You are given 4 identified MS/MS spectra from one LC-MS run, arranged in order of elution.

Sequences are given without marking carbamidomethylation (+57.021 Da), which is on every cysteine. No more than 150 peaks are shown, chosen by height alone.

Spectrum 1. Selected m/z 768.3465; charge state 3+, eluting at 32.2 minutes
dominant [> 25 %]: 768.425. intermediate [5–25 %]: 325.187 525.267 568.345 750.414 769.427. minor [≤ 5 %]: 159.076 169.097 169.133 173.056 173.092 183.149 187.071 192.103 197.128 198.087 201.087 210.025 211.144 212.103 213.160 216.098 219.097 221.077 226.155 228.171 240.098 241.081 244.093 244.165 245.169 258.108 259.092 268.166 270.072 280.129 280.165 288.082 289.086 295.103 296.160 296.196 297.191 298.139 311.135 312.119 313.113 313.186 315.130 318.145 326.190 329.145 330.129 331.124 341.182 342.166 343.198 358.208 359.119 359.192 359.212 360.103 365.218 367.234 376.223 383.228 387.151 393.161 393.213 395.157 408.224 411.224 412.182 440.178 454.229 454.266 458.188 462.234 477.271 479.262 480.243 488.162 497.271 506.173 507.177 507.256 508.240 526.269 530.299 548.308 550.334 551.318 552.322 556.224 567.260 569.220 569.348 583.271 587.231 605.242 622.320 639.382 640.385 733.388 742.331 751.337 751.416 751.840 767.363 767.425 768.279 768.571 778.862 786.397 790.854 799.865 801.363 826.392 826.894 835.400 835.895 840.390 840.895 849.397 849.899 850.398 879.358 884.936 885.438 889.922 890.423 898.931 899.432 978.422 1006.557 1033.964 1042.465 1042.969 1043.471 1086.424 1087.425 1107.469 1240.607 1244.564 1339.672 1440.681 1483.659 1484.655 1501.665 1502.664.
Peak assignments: 219.097 y2, 201.087 y2-H2O, 240.098 b2-H2O, 506.173 y5, 311.135 b3-H2O, 849.397 b15++, 849.899 b15++ M+1, 258.108 b2, 840.390 b15-H2O++, 898.931 b16++, 488.162 y5-H2O, 1501.665 b13, 605.242 y6, 1042.969 b19++ M+1, 440.178 b4-H2O, 840.895 b15-H2O++ M+1, 899.432 b16++ M+1, 1042.465 b19++, 889.922 b16-H2O++, 801.363 y8, 241.081 b2-NH3, 458.188 b4, 751.840 b13++ M+1, 742.331 b13-H2O++, 1483.659 b13-H2O, 329.145 b3, 1502.664 b13 M+1, 569.220 b5-H2O, 1043.471 b19++ M+2, 751.337 b13++, 1033.964 b19-NH3++, 890.423 b16-H2O++ M+1, 850.398 b15++ M+2, 507.177 y5 M+1, 799.865 b14++, 587.231 b5, 1484.655 b13-H2O M+1, 790.854 b14-H2O++, 312.119 b3-NH3
Top hit: EQAEEEKKEEEAAPVVN(deam)GDAE as its M+1 isotope
Conf.: very likely, 90%
Monoisotopic mass: 2301.0132 Da; Intensity explained: 10%; Bond coverage: 9 of 20; From protein: Failed axon connections protein (PLOB_00025530, A0ABN8NQE3)

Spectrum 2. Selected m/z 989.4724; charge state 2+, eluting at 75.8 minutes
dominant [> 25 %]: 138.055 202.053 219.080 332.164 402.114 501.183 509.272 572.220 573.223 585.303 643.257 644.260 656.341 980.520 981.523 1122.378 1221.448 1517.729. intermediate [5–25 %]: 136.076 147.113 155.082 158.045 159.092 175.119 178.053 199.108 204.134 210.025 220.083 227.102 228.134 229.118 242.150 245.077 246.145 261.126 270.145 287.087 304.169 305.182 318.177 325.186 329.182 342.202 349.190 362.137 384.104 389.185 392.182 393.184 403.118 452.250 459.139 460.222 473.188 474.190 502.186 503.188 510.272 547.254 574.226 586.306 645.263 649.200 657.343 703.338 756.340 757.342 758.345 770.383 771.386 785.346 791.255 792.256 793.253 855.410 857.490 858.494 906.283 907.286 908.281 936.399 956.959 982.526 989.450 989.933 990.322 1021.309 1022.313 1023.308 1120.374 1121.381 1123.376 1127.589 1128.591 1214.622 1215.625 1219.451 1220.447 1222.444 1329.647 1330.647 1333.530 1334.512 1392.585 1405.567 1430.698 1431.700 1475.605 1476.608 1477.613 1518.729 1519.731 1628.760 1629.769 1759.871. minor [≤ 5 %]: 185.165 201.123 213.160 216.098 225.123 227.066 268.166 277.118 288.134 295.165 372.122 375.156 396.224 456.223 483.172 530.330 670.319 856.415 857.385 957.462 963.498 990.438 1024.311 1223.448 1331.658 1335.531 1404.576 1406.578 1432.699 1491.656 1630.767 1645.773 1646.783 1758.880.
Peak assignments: 219.080 b2, 980.520 y9, 981.523 y9 M+1, 1517.729 y14, 332.164 b3, 509.272 y5, 656.341 y6, 1518.729 y14 M+1, 770.383 y7, 1214.622 y11, 305.182 y3, 1127.589 y10, 1430.698 y13, 1329.647 y12, 460.222 b4, 1215.625 y11 M+1, 204.134 y2, 1519.731 y14 M+2, 1431.700 y13 M+1, 147.113 y1, 982.526 y9 M+2, 1128.591 y10 M+1, 1330.647 y12 M+1, 1628.760 y15-NH3, 389.185 internal M(ox)IQ, 452.250 y4, 329.182 internal IQS, 657.343 y6 M+1, 771.386 y7 M+1, 510.272 y5 M+1, 220.083 b2 M+1, 1759.871 y16 M+1, 1629.769 y15-NH3 M+1, 325.186 internal PLN, 155.082 b2-CH4SO, 304.169 a3, 547.254 b5, 1645.773 y15, 1331.658 y12 M+2, 1758.880 y16, 963.498 y9-NH3, 396.224 b4-CH4SO, 268.166 b3-CH4SO, 1432.699 y13 M+2, 1630.767 y15-NH3 M+2, 1646.783 y15 M+1
Top hit: AM(ox)IQSTDSFPLNFGFTGK as its M+1 isotope
Conf.: near certain, 99%
Monoisotopic mass: 1975.9350 Da; Intensity explained: 36%; Bond coverage: 15 of 17; From protein: Urease (PLOB_00039705, A0ABN8MXF7)

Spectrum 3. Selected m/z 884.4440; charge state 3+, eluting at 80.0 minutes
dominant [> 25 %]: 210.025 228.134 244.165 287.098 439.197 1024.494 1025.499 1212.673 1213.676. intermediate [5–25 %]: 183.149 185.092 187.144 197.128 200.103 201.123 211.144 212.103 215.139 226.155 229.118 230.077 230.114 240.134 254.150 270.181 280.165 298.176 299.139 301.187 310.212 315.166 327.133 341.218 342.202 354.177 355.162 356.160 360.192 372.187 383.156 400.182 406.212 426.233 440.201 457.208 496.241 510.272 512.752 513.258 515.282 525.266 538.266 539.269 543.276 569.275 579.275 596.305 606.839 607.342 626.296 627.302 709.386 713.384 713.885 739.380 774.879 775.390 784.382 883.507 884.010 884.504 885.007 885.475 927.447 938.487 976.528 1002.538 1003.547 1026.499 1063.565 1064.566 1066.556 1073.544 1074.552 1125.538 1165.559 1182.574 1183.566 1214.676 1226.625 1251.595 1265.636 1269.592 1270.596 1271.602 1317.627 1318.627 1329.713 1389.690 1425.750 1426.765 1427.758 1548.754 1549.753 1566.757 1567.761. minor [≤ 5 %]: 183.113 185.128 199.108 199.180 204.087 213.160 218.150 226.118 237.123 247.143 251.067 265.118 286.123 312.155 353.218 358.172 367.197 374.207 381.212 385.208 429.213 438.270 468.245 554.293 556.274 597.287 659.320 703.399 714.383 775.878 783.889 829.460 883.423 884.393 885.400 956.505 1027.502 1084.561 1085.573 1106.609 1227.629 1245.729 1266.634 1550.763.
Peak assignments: 1024.494 y10, 1025.499 y10 M+1, 287.098 b3, 512.752 y10++, 626.296 y6, 1026.499 y10 M+2, 400.182 b4, 1269.592 y13, 280.165 internal PSL-H2O, 1182.574 y12, 739.380 y7, 1548.754 y16-H2O, 406.212 y4, 927.447 y9, 1567.761 y16 M+1, 201.123 y2-NH3, 230.077 b2, 513.258 y10++ M+1, 543.276 internal PSLSGT, 1566.757 y16, 1549.753 y16-H2O M+1, 596.305 b6-H2O, 1125.538 y11, 1270.596 y13 M+1, 774.879 y16-H2O++, 383.156 b4-NH3, 372.187 a4, 298.176 internal PSL, 1066.556 b11-H2O, 354.177 internal GAQP, 426.233 internal QPSL, 938.487 b10-H2O, 1271.602 y13 M+2, 1251.595 y13-H2O, 496.241 b5-NH3, 569.275 y5, 627.302 y6 M+1, 212.103 internal TGA-H2O, 230.114 internal TGA, 709.386 b7-H2O, 1084.561 b11, 358.172 internal TGAQ, 385.208 internal PSLS, 956.505 b10, 783.889 y16++, 1550.763 y16-H2O M+2, 1085.573 b11 M+1, 218.150 y2, 286.123 internal PGM, 597.287 b6-NH3, 1027.502 y10 M+3
Top hit: DNGLLTLTGAQPSLSGTPGMLGYGMAK as its M+1 isotope
Conf.: near certain, 98%
Monoisotopic mass: 2649.3142 Da; Intensity explained: 36%; Bond coverage: 15 of 26; From protein: Dihydropteridine reductase (PLOB_00025115, A0ABN8MTD1)

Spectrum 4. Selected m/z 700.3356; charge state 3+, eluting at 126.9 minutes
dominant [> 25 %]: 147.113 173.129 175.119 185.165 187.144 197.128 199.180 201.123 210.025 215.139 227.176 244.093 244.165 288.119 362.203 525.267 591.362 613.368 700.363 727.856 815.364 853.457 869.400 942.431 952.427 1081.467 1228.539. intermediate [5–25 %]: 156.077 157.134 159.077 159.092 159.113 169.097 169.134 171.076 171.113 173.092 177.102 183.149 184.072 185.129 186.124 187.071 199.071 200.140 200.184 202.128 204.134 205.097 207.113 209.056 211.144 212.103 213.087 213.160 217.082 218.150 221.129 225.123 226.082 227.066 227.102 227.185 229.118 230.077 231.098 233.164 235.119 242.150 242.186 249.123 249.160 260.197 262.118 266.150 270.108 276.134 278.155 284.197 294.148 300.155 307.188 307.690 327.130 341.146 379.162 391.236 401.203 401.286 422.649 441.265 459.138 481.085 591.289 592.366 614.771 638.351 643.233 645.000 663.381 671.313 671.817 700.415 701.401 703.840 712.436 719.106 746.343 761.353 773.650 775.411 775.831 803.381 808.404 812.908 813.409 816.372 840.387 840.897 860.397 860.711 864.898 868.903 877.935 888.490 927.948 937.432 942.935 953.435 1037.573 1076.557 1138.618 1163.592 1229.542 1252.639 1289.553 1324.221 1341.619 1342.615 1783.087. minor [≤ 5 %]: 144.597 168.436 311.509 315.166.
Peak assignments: 147.113 y1, 187.144 a2, 215.139 b2, 869.400 b16++ M+1, 525.267 y5, 942.431 y18++, 197.128 b2-H2O, 362.203 b3, 868.903 b16++, 775.411 y7, 840.387 y16++, 204.134 y2, 173.092 y4-NH3++, 638.351 y6, 186.124 y2-H2O, 703.840 y13++, 942.935 y18++ M+1, 1076.557 y10, 1163.592 y11, 888.490 y8, 262.118 internal FGG, 761.353 y14++, 379.162 internal YSAG
Top hit: LTFGGTDENSGMLHLYSAGK as its M+1 isotope
Conf.: near certain, 99%
Monoisotopic mass: 2096.9837 Da; Intensity explained: 22%; Bond coverage: 14 of 19; From protein: L-dopachrome isomerase (PLOB_00017640, A0ABN8NIG0)

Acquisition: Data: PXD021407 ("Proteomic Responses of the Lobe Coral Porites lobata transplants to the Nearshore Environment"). Taxon: Porites lobata. Sample details: material: coral fragment; extract: host S9 post-mitochondrial protein fraction, tryptic digest. Protein digestion was performed with trypsin. For these measurements the instrument was Q Exactive and fragmentation was done by HCD.